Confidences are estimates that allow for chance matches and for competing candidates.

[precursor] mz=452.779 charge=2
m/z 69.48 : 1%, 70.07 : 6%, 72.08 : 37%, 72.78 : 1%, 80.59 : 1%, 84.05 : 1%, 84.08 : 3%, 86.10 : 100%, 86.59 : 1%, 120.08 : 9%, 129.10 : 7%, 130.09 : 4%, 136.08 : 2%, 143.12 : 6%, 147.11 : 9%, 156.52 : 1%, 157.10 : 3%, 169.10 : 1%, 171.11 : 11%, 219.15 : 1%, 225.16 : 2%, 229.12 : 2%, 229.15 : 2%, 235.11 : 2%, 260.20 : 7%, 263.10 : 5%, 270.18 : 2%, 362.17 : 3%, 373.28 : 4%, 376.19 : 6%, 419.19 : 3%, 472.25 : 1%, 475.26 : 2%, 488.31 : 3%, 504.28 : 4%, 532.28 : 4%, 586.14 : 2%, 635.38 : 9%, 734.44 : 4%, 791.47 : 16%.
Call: LGVFDLLK (confidence 99%)
Modifications: none | Formula: C44H73N9O11 | Bond coverage: 7 of 7
Assignments: 147.11: y1, 260.20: y2, 373.28: y3, 488.31: y4, 635.38: y5, 734.44: y6, 791.47: y7, 171.11: b2, 270.18: b3, 532.28: b5, 129.10: y1-H2O, 130.09: y1-NH3, 143.12: a2, 504.28: a5, 157.10: int. GV, 229.12: int. DL, 235.11: int. FD-CO, 263.10: int. FD, 362.17: int. VFD, 376.19: int. FDL, 419.19: int. GVFD, 475.26: int. VFDL, 72.08: imm V, 84.08: imm K-NH3, 86.10: imm L/I, 120.08: imm F

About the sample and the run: Digested with trypsin. Fragmentation was done with HCD.